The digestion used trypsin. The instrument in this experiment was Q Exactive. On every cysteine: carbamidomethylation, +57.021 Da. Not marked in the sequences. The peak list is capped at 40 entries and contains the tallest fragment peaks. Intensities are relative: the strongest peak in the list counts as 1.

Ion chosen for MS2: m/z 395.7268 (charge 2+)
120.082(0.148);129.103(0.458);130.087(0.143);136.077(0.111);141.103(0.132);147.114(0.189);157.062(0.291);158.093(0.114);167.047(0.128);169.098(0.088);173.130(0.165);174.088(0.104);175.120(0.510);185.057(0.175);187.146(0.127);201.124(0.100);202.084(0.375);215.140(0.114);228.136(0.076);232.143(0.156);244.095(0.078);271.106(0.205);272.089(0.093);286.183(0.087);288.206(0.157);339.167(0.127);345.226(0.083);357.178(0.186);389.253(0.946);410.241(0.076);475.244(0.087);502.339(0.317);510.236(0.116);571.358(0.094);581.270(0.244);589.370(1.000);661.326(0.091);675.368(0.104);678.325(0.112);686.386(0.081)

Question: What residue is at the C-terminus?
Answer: Arginine, i.e. R.

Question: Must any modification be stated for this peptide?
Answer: The answer is no.

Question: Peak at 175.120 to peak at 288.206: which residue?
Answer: Here the gap is 113.086, a match for leucine or isoleucine (L/I) with its residue mass of 113.084.

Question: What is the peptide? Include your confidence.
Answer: SNSLTIR
Estimated probability: 0.85
Competing matches: SNSLTLR - 0.10

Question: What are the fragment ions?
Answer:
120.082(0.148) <unknown>;129.103(0.458) <unknown>;130.087(0.143) <unknown>;136.077(0.111) <unknown>;141.103(0.132) <unknown>;147.114(0.189) <unknown>;157.062(0.291) <unknown>;158.093(0.114) <y1-NH3>;167.047(0.128) <unknown>;169.098(0.088) <unknown>;173.130(0.165) <SL-CO internal>;174.088(0.104) <a2>;175.120(0.510) <y1>;185.057(0.175) <b2-NH3>;187.146(0.127) <LT-CO internal>;201.124(0.100) <SL internal>;202.084(0.375) <b2>;215.140(0.114) <LT internal>;228.136(0.076) <unknown>;232.143(0.156) <unknown>;244.095(0.078) <unknown>;271.106(0.205) <b3-H2O>;272.089(0.093) <b3-NH3>;286.183(0.087) <y5-H2O++>;288.206(0.157) <y2>;339.167(0.127) <unknown>;345.226(0.083) <unknown>;357.178(0.186) <unknown>;389.253(0.946) <y3>;410.241(0.076) <unknown>;475.244(0.087) <unknown>;502.339(0.317) <y4>;510.236(0.116) <unknown>;571.358(0.094) <y5-H2O>;581.270(0.244) <unknown>;589.370(1.000) <y5>;661.326(0.091) <unknown>;675.368(0.104) <unknown>;678.325(0.112) <unknown>;686.386(0.081) <y6-NH3>

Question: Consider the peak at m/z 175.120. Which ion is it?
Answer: m/z 175.120 = y1; the last residue (R), charge 1+.

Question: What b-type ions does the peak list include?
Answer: b2.

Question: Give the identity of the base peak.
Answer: The m/z 589.370 peak is y5, meaning the last 5 residues (SLTIR), charge 1+.